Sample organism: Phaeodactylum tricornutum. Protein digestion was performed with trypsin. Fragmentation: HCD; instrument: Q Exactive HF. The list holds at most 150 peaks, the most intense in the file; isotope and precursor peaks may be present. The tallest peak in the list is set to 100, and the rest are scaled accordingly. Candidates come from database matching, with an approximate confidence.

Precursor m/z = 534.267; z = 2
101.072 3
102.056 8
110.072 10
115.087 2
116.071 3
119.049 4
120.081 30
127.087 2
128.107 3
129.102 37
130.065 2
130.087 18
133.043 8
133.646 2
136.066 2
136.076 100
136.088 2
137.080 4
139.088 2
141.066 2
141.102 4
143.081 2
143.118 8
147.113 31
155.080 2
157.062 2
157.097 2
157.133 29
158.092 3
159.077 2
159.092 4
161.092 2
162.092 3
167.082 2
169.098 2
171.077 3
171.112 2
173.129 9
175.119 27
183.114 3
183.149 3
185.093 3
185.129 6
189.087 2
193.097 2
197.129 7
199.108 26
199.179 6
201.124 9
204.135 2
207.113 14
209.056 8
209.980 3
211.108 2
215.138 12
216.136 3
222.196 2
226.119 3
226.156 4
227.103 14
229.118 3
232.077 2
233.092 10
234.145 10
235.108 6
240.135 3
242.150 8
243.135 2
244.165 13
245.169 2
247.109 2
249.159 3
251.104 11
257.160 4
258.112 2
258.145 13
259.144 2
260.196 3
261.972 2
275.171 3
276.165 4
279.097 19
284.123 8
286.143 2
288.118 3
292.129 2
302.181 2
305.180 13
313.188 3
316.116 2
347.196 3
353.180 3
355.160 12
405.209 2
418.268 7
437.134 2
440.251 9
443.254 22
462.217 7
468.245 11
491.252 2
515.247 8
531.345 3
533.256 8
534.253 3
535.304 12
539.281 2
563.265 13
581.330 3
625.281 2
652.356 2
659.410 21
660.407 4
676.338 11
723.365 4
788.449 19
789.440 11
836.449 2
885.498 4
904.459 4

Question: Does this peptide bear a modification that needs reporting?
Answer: Negative.

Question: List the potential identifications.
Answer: YDLLTDAEK
Reliability: very high
Next best: none found

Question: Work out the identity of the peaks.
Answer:
136.08 → Imm-Y
129.10 → y1-H2O
147.11 → y1
279.10 → b2
130.09 → y1-NH3
258.15 → y2-H2O
563.27 → y5
789.44 → y7
251.10 → a2
102.06 → Imm-E
462.22 → y4
904.46 → y8
137.08 → Imm-Y M+1
347.20 → y3
288.12 → int TDA
316.12 → int DAE

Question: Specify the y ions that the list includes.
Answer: y1, y3, y4, y5, y7 and y8.